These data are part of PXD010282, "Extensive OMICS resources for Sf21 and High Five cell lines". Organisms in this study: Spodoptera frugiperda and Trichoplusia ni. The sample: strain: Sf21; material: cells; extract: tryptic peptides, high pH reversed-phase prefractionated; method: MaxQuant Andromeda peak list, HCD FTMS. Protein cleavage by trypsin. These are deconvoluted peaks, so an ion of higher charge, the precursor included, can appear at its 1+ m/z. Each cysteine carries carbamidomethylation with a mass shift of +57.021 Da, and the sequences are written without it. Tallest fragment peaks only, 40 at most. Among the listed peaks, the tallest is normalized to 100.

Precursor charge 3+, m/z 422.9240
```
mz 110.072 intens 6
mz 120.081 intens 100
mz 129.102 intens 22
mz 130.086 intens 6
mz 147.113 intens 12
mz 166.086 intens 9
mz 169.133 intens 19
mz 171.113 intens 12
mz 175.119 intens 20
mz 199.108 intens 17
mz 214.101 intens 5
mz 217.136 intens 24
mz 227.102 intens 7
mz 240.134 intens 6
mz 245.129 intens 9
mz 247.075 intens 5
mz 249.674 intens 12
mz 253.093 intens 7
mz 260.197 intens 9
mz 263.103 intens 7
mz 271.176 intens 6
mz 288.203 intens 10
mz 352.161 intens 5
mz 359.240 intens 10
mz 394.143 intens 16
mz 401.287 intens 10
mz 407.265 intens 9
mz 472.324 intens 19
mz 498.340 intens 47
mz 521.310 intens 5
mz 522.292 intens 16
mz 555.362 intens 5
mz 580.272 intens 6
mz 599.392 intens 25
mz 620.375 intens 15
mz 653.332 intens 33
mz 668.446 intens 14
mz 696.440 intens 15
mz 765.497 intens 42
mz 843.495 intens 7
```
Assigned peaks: 120.08 = imm(F), 765.50 = y7, 217.14 = a2, 175.12 = y1, 472.32 = y4, 199.11 = internal PE-CO, 668.45 = y6, 288.20 = y2, 359.24 = y3, 245.13 = b2, 407.27 = internal PPVL, 227.10 = internal PE, 271.18 = y2-NH3
Top candidate: FPEKPPVLALR 99%
Formula: C61H99N15O14; Precursor mass error: +0.5 ppm; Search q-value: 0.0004; Protein match: BRISC and BRCA1-A complex member 2 (LOC126911969, A0A2H1VI71); Protein's organism: Spodoptera frugiperda; Neutral mass: 1265.750 Da; Order not fixed by the main ion series: F1-P2, E3-K4, P6-V7